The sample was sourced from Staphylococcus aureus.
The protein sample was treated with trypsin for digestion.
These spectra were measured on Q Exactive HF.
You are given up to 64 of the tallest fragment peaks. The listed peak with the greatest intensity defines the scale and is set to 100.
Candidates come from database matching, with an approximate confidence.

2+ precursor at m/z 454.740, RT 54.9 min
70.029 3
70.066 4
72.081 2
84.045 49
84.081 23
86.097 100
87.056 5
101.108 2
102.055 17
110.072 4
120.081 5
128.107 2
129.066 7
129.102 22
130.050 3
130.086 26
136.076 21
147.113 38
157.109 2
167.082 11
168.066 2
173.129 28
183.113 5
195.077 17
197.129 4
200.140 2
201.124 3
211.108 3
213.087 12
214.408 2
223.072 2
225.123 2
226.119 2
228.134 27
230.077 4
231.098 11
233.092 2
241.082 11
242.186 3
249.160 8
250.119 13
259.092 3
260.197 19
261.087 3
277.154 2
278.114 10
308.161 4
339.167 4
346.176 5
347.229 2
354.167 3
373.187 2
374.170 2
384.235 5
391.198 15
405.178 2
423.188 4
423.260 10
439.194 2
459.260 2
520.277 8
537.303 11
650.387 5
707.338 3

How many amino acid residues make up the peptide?
Number of residues: 7.

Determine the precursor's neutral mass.
With 1.00728 as the proton mass, (m/z − 1.00728) × 2 = 907.465 Da.

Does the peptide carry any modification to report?
No, there is none to report.

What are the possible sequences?
EELNYLK
Certainty: very strong

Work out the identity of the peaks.
84.05 Imm-E-H2O
84.08 Imm-K-NH3
86.10 Imm-L/I
87.06 Imm-N
101.11 Imm-K
102.06 a1
129.10 y1-H2O
130.09 y1-NH3
136.08 Imm-Y
147.11 y1
200.14 int(LN-CO)
228.13 int(LN)
231.10 a2
241.08 b2-H2O
242.19 y2-H2O
249.16 int(YL-CO)
250.12 int(NY-CO)
259.09 b2
260.20 y2
277.15 int(YL)
278.11 int(NY)
354.17 b3-H2O
391.20 int(LNY)
423.26 y3
520.28 y4-NH3
537.30 y4
650.39 y5